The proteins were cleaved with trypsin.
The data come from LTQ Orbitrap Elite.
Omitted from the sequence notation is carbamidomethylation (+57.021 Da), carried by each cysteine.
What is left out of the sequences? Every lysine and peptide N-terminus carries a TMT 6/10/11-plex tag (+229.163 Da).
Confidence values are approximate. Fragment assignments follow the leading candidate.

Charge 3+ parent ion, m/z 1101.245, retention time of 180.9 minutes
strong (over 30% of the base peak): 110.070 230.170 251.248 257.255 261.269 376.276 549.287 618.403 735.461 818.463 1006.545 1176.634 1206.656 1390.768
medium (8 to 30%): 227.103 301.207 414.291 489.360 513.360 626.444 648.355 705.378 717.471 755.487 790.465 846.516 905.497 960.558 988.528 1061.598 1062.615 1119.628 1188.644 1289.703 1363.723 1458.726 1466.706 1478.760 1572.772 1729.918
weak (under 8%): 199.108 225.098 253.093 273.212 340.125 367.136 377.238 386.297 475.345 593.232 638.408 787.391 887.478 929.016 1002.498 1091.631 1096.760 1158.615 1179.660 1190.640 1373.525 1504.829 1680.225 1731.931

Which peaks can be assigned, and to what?
376.276: y1 +K
489.360: y2 +I
618.403: y3 +E
717.471: y4 +V
846.516: y5 +E
960.558: y6 +N
1061.598: y7 +T
1176.634: y8 +D
1289.703: y9 +L
1390.768: y10 +T
377.238: b1 +F
549.287: b3 +GD
648.355: b4 +V
705.378: b5 +G
818.463: b6 +L
905.497: b7 +S
1006.545: b8 +T
1119.628: b9 +L
1206.656: b10 +S
1572.772: b13 +HDN
1158.615: y8-H2O
887.478: b7-H2O
988.528: b8-H2O
1188.644: b10-H2O
790.465: a6
1091.631: a9
199.108: internal PE-CO
225.098: internal SH
227.103: internal PE
253.093: internal HD
340.125: internal SHD
367.136: internal HDN
110.070: imm. H
230.170: intact tag

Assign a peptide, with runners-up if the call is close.
1. FGDVGLSTLSHDNPEITLDTNEVEIK (secure)

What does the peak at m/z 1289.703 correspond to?
Ion: y9. m/z: 1289.703. Corresponds to the last 9 residues (LDTNEVEIK), charge 1+.

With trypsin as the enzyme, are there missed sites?
None present.

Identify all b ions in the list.
b1, b3, b4, b5, b6, b7, b8, b9, b10 and b13.

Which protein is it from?
KY-like immunoglobulin-like domain-containing protein (MGAL_10B048106, A0A8B6CNV4), residues 17 to 42.